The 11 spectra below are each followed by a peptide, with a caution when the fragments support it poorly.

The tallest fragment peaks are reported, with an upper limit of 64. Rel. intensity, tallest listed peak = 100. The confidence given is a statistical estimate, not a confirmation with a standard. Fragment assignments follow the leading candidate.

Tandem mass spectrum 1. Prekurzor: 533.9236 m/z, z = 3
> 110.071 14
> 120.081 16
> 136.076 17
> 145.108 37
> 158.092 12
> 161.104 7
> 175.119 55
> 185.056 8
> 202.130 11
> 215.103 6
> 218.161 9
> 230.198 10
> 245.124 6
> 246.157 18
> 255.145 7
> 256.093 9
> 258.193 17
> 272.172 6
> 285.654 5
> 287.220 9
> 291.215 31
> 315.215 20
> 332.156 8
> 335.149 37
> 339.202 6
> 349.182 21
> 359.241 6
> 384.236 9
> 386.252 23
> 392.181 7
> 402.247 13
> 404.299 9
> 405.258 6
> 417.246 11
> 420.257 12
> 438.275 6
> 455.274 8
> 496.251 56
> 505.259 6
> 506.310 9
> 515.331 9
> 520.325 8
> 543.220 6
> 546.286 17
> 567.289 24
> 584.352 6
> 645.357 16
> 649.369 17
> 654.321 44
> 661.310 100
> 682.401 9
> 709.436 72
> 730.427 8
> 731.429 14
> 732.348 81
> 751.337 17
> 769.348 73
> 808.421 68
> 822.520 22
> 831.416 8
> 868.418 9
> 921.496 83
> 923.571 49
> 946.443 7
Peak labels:
ion	m/z
Imm-F	120.081
intact tag	145.108
y1-NH3	158.092
y1	175.119
VN[Deamidated] internal	215.103
a1	230.198
y2-NH3	245.124
b1	258.193
y3-NH3	332.156
y3	349.182
b2	386.252
y4	496.251
b3	546.286
y5	567.289
y6	654.321
b4	661.310
b5	732.348
y7-H2O	751.337
y7	769.348
b6	831.416
y8	868.418
b7	946.443
Top candidate: [iTRAQ4plex]-LQC[Carbamidomethyl]DAVN[Deamidated]SAFSSR (confident)
Modifications: an iTRAQ 4-plex tag on the N-terminus, carbamidomethylation on C3 and deamidation on N7; Calculated mass: 1598.7481 Da; Mass error: +0.6 ppm; From protein: Tektin-4 (Tekt4, Q149S1)

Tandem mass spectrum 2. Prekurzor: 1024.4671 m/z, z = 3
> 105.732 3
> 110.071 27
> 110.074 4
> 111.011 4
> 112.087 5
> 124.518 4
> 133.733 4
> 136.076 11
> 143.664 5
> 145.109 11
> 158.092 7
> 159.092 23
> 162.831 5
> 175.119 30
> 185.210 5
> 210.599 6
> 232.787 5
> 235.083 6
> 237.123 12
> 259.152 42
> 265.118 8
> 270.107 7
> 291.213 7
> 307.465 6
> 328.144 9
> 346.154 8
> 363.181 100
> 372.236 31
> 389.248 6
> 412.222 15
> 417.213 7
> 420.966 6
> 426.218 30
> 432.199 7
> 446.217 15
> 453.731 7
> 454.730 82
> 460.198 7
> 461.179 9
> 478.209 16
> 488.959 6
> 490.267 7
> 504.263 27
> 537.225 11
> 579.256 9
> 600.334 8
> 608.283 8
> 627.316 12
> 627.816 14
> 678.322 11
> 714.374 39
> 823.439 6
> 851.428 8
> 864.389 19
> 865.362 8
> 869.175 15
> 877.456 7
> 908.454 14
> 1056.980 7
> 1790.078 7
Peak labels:
ion	m/z
Imm-H	110.071
Imm-R-NH3	112.087
Imm-Y	136.076
intact tag	145.109
y1-NH3	158.092
Imm-W	159.092
y1	175.119
YT-CO internal	237.123
b1	259.152
YT internal	265.118
PDG internal	270.107
y3-NH3	346.154
y3	363.181
b2	372.236
b6-H2O²⁺	417.213
b6²⁺	426.218
b7-NH3²⁺	446.217
b7²⁺	454.730
y4-H2O	460.198
y4-NH3	461.179
y4	478.209
b8²⁺	504.263
PMNHG internal	537.225
y5	579.256
b4	600.334
b10-H2O²⁺	627.316
b10-H2O²⁺ isotope	627.816
y6	678.322
b5	714.374
a6	823.439
b6	851.428
y8	864.389
b7	908.454
Top candidate: [iTRAQ4plex]-NIPMNHGVYTWPDGSTYEGEVTN[Deamidated]GMR via the M+1 peak (fairly confident)
Modifications: an iTRAQ 4-plex tag on the N-terminus and deamidation on N23; Calculated mass: 3069.3719 Da; From protein: Radial spoke head 10 homolog B (Rsph10b, E9PYQ0)

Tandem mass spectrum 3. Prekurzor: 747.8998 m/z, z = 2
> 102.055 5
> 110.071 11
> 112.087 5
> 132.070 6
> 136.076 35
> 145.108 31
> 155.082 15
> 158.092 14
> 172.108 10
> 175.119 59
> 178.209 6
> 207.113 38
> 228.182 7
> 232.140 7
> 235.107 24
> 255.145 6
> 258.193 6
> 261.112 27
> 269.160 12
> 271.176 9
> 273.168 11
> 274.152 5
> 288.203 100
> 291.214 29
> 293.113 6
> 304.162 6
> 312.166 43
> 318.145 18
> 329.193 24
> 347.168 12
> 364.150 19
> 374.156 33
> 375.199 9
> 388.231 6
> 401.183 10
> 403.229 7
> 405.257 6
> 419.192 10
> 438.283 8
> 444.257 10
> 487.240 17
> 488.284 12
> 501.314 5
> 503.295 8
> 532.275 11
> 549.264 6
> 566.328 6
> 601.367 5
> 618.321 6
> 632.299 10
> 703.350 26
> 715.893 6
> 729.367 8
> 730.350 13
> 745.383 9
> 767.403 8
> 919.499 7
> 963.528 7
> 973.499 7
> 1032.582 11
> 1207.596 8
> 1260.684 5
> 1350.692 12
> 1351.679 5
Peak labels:
ion	m/z
Imm-E	102.055
Imm-R-NH3	112.087
Imm-Y	136.076
intact tag	145.108
y1-NH3	158.092
y1	175.119
a2	207.113
b2	235.107
y2-NH3	271.176
y2	288.203
b3	364.150
y3	403.229
LK[iTRAQ4plex]D internal	501.314
y4	532.275
y8²⁺	566.328
K[iTRAQ4plex]DED internal	632.299
y6	919.499
b7	963.528
y7	1032.582
b9	1207.596
y9	1260.684
Top candidate: AYEVLK[iTRAQ4plex]DEDLR (confident)
Modifications: an iTRAQ 4-plex tag on K6; Calculated mass: 1493.7848 Da; Mass error: +0.2 ppm; From protein: DnaJ homolog subfamily C member 10 (Dnajc10, Q9DC23)

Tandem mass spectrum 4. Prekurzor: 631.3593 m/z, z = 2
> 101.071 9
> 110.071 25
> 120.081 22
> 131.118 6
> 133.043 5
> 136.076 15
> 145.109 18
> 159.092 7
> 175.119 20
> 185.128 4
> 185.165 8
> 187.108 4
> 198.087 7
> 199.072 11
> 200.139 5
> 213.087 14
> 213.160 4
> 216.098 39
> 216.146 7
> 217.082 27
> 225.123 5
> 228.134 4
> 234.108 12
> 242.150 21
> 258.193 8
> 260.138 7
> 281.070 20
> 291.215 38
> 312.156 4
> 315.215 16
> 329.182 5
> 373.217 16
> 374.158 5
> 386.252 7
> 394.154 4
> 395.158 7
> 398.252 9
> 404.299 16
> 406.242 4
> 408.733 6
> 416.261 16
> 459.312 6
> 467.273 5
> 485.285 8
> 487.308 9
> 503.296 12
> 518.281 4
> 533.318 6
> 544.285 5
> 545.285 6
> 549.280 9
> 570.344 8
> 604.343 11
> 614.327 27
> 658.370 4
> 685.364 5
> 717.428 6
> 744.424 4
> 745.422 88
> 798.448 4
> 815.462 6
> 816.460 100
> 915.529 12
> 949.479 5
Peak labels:
ion	m/z
Imm-Q	101.071
intact tag	145.109
IA internal	185.128
VL-CO internal	185.165
VL internal	213.160
y2-H2O	216.098
b1	216.146
y2-NH3	217.082
y2	234.108
LQ internal	242.150
b2	315.215
y3-H2O	329.182
b3-H2O	398.252
b3	416.261
b4-H2O	485.285
b4	503.296
b5-H2O	614.327
a6	717.428
b6	745.422
b7-H2O	798.448
b7	816.460
b8	915.529
Top candidate: [iTRAQ4plex]-AVTSEIAVLQS (confident)
Modifications: an iTRAQ 4-plex tag on the N-terminus; Calculated mass: 1260.7047 Da; Mass error: -0.5 ppm; From protein: Dolichyl-diphosphooligosaccharide--protein glycosyltransferase subunit 1 (Rpn1, Q91YQ5); Termini: one end was not made by the enzyme

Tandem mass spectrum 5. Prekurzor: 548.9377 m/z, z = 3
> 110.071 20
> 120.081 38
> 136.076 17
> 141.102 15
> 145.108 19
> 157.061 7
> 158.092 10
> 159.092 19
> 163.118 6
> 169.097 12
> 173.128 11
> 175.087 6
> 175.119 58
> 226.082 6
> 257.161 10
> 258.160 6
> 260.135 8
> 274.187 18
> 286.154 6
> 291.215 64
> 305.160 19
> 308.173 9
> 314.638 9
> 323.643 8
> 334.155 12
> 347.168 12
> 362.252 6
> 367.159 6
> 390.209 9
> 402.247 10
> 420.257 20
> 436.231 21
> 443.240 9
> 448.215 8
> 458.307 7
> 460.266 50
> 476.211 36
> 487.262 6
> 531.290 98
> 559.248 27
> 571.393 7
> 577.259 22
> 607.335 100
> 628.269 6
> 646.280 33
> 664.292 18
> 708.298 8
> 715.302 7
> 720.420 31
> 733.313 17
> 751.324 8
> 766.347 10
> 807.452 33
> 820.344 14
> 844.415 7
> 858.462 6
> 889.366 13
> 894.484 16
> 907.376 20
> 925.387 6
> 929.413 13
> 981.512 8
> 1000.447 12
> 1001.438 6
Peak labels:
ion	m/z
Imm-F	120.081
intact tag	145.108
y1-NH3	158.092
Imm-W	159.092
y1	175.119
y2-NH3	257.161
WV-CO internal	258.160
b1	260.135
y2	274.187
WV internal	286.154
FW internal	334.155
b2	347.168
y3-NH3	443.240
a3	448.215
y3	460.266
b3	476.211
b4-H2O	559.248
b4	577.259
y4	607.335
b5-H2O	646.280
b5	664.292
y5	720.420
b6-H2O	733.313
b6	751.324
y6	807.452
b7-H2O	820.344
y7	894.484
b8-H2O	907.376
b8	925.387
y8	981.512
Top candidate: [iTRAQ4plex]-N[Deamidated]SETSSSSLFWVR (confident)
Modifications: an iTRAQ 4-plex tag on the N-terminus and deamidation on N1; Calculated mass: 1643.7913 Da; Mass error: -0.0 ppm; From protein: Flavin-containing monooxygenase (Gm4846, B2RWH8)

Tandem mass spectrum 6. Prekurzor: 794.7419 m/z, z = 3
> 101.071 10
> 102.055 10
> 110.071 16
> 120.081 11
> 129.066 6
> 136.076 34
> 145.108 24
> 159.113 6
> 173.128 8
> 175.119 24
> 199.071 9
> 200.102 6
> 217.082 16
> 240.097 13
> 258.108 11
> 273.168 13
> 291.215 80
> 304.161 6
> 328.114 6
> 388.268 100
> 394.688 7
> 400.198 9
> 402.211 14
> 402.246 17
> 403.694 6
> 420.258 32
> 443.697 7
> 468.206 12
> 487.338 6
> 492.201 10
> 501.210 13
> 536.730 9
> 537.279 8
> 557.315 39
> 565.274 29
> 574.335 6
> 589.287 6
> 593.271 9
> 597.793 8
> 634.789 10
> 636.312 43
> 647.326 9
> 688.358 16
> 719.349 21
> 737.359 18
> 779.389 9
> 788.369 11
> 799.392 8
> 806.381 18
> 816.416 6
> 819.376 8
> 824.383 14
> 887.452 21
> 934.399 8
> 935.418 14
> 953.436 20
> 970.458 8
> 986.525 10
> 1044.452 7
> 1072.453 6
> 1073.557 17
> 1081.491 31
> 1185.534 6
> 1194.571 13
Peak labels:
ion	m/z
Imm-Q	101.071
Imm-E	102.055
Imm-H	110.071
Imm-Y	136.076
intact tag	145.108
SE-H2O internal	199.071
AQ internal	200.102
SE internal	217.082
EQ-H2O internal	240.097
EQ internal	258.108
b1	273.168
y1	291.215
y5-NH3²⁺	400.198
b2	402.211
y2-H2O	402.246
y2	420.258
AQMH internal	468.206
y8²⁺	537.279
y3	557.315
b3	565.274
b4	636.312
y4	688.358
b5-H2O	719.349
b5	737.359
y5-NH3	799.392
b6-H2O	806.381
y5	816.416
b6	824.383
y6	887.452
b7-H2O	935.418
b7	953.436
y7	986.525
y8	1073.557
b8	1081.491
b9	1194.571
Top candidate: [iTRAQ4plex]-QEYATSEQLLSVAQMHEK[iTRAQ4plex] via the M+2 peak (confident)
Modifications: an iTRAQ 4-plex tag on the N-terminus and an iTRAQ 4-plex tag on K18; Calculated mass: 2379.1984 Da; From protein: Ankyrin repeat and EF-hand domain-containing protein 1 (Ankef1, Q9D2J7)

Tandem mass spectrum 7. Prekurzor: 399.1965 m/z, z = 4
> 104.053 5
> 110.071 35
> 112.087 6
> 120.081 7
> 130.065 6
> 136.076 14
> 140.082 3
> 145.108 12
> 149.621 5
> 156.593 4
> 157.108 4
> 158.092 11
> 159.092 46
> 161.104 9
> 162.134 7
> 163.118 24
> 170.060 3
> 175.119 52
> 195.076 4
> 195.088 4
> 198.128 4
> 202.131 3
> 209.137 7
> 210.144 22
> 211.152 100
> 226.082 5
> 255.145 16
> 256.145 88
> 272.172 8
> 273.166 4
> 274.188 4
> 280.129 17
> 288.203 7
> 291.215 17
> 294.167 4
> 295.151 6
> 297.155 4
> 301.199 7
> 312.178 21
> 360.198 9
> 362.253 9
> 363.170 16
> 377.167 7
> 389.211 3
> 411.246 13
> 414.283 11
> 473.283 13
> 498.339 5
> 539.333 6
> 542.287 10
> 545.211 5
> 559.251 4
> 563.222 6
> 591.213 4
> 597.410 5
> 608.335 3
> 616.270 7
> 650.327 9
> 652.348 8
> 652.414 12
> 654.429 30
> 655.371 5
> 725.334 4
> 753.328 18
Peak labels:
ion	m/z
Imm-M	104.053
Imm-H	110.071
Imm-R-NH3	112.087
intact tag	145.108
y2²⁺	156.593
y1-H2O	157.108
y1-NH3	158.092
Imm-W	159.092
y1	175.119
GH internal	195.088
b1	256.145
y2-H2O	294.167
y2-NH3	295.151
y2	312.178
b6²⁺	377.167
y3	411.246
y4	542.287
b4	559.251
b5	616.270
y5	655.371
a6	725.334
b6	753.328
Top candidate: [iTRAQ4plex]-Q[Ammonia-loss]TSDGHWLMVHR (leaning)

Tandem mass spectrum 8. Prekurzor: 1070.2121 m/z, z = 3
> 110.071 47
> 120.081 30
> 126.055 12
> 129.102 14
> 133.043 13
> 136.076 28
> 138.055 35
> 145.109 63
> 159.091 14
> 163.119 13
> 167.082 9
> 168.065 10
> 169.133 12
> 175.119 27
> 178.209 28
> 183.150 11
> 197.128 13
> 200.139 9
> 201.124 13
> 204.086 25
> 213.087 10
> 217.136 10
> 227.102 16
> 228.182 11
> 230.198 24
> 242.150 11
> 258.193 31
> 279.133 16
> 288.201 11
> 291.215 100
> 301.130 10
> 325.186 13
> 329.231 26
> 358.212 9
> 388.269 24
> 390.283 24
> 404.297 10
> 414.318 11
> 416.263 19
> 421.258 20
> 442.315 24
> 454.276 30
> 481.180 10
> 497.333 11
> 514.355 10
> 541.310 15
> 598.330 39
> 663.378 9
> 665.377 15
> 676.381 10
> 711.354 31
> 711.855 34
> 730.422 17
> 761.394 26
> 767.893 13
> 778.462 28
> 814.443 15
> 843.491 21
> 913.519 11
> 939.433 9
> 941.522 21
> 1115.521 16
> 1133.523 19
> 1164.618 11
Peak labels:
ion	m/z
Imm-H	110.071
Imm-F	120.081
Imm-Y	136.076
intact tag	145.109
IS internal	201.124
a1	230.198
IQ internal	242.150
b1	258.193
y1	291.215
YH internal	301.130
PFL internal	358.212
b2	421.258
y2	454.276
y3	541.310
y4	598.330
b4	665.377
b11²⁺	711.354
b11²⁺ isotope	711.855
y5	761.394
b12²⁺	767.893
b5	778.462
b6	941.522
y8-H2O	1115.521
y8	1133.523
Top candidate: [iTRAQ4plex]-IYPFLYHN[Deamidated]GGNIISIQVENEYGSYK[iTRAQ4plex] via the M+1 peak (leaning); alternatively [iTRAQ4plex]-IYPFLYHNGGN[Deamidated]IISIQVENEYGSYK[iTRAQ4plex] via the M+1 peak (doubtful)
From protein: Beta-galactosidase-1-like protein (Glb1l, Q8VC60)

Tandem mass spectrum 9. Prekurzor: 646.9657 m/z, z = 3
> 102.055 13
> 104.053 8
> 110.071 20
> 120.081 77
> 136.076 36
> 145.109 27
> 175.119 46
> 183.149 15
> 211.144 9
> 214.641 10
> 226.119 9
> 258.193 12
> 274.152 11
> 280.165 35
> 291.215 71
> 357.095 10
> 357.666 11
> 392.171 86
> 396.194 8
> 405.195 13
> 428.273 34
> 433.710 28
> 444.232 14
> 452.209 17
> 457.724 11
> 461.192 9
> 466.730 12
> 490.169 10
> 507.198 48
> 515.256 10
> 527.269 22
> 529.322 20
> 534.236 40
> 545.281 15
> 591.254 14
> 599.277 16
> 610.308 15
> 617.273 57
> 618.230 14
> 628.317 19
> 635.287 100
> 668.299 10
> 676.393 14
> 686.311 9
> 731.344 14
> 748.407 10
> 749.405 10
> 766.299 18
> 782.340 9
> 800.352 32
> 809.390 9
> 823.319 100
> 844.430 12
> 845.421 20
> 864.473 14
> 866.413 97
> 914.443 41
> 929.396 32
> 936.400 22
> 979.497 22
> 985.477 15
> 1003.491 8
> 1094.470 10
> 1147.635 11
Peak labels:
ion	m/z
Imm-E	102.055
Imm-M	104.053
intact tag	145.109
y1	175.119
PL-CO internal	183.149
PL internal	211.144
b1	274.152
y3	392.171
b2	405.195
y4-NH3	490.169
y4	507.198
b3	534.236
b4-H2O	617.273
y5-NH3	618.230
b4	635.287
y6	766.299
y7	823.319
b6	845.421
b7-H2O	914.443
y8	936.400
b8-H2O	985.477
b8	1003.491
y10	1094.470
Top candidate: [iTRAQ4plex]-EMETPLSALGMQN[Deamidated]GC[Carbamidomethyl]R (confident)
Modifications: an iTRAQ 4-plex tag on the N-terminus, deamidation on N13 and carbamidomethylation on C15; Calculated mass: 1937.8767 Da; Mass error: -0.7 ppm; From protein: BAG family molecular chaperone regulator 1 (Bag1, Q60739)

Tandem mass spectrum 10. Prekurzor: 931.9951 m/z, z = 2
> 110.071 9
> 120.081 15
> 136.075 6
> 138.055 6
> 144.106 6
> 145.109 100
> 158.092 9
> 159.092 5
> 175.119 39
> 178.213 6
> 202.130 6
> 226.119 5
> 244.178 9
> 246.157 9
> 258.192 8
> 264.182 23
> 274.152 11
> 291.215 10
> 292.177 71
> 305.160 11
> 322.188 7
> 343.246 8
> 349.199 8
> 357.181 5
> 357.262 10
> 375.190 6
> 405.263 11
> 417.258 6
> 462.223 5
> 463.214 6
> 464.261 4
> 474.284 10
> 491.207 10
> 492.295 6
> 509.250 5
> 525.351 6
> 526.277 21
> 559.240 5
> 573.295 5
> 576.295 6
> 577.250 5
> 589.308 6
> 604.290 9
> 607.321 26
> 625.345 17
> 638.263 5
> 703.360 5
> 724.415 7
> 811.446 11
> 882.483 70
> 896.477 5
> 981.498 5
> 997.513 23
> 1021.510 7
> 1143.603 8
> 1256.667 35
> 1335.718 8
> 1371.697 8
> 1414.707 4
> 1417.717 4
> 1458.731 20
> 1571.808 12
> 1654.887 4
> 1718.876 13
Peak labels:
ion	m/z
Imm-H	110.071
Imm-F	120.081
intact tag	145.109
y1-NH3	158.092
y1	175.119
a1	264.182
b1	292.177
y2-NH3	305.160
y2	322.188
b2	405.263
y3-H2O	417.258
b3-H2O	474.284
b3	492.295
y8	1021.510
b10	1371.697
y12	1458.731
y13	1571.808
Top candidate: [iTRAQ4plex]-FISRHGLQHEGIFR with a sodium ion in place of a proton (+21.982 Da) (unlocalised) (fairly confident)
From protein: SLIT-ROBO Rho GTPase-activating protein 2 (Srgap2, Q91Z67)

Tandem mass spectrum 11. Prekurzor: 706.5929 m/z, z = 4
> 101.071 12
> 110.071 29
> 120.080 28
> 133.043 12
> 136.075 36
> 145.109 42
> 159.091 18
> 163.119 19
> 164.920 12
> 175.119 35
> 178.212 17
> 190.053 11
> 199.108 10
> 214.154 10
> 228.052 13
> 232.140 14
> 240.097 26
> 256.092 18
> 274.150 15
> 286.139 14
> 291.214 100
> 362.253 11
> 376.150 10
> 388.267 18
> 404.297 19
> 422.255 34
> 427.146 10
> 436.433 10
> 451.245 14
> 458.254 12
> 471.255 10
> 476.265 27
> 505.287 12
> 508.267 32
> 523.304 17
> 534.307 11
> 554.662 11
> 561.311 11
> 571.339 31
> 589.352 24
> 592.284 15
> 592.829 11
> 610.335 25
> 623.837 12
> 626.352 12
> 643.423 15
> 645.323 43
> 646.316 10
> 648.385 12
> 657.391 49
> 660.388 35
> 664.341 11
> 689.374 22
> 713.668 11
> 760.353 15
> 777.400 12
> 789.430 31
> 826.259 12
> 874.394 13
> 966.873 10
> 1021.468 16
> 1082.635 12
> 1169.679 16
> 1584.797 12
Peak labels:
ion	m/z
Imm-Q	101.071
Imm-H	110.071
Imm-F	120.080
Imm-C(cam)	133.043
intact tag	145.109
y1	291.214
y2	451.245
b3-H2O	458.254
b3	476.265
y3	508.267
b4-H2O	571.339
b4	589.352
y4	645.323
b5	660.388
y5	760.353
b6	789.430
y6	874.394
y7	1021.468
Top candidate: [iTRAQ4plex]-MLSLAEQQLVDC[Carbamidomethyl]AQAFNN[Deamidated]HGC[Carbamidomethyl]K[iTRAQ4plex] (fairly confident)
Modifications: an iTRAQ 4-plex tag on the N-terminus, carbamidomethylation on C12, deamidation on N18, carbamidomethylation on C21 and an iTRAQ 4-plex tag on K22; Calculated mass: 2822.3393 Da; Mass error: +1.1 ppm; From protein: Pro-cathepsin H (Ctsh, P49935)

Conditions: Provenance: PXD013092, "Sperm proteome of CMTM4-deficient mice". The sample comes from Mus musculus. Experimental condition: material: sperm; itraq mix: Cmtm4 knockout and wild type. Proteolysis was carried out with trypsin. What were the spectra measured on? Q Exactive.